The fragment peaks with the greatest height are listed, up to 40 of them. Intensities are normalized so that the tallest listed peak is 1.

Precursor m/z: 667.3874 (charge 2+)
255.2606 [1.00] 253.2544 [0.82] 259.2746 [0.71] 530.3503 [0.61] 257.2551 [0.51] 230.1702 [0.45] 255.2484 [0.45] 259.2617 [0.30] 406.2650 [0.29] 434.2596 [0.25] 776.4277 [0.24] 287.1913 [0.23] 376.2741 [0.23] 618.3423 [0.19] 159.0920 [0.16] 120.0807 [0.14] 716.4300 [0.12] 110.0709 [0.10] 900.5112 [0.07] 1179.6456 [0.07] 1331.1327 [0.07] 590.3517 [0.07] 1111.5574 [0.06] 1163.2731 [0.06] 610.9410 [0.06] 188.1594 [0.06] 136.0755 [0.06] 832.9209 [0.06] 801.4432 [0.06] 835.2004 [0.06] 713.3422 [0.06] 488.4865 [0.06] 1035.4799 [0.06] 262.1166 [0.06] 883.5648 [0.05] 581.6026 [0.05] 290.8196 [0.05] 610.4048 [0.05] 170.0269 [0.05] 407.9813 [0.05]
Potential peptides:
* [TMT6plex]-GFPSWPGK[TMT6plex] | 95%
Formula: C59[13C]8H98N12[15N]2O14
Calculated monoisotopic mass: 1332.7596 Da
Precursor neutral mass: 1332.760 Da
Assigned peaks: {"immonium F": 120.08, "immonium W": 159.09, "whole tag": 230.17, "b1": 287.19, "y1": 376.27, "a2": 406.27, "b2": 434.26, "y3": 530.35, "a4": 590.35, "b4": 618.34, "y4": 716.43, "y6": 900.51}

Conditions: Species sampled: Mytilus galloprovincialis. Experimental condition: run type: fraction series; material: hemocytes; tmt mix: 5 control and 5 Vibrio splendidus infected pools; fraction: high pH fraction 8. Digestion was done with trypsin. Instrument = LTQ Orbitrap Elite.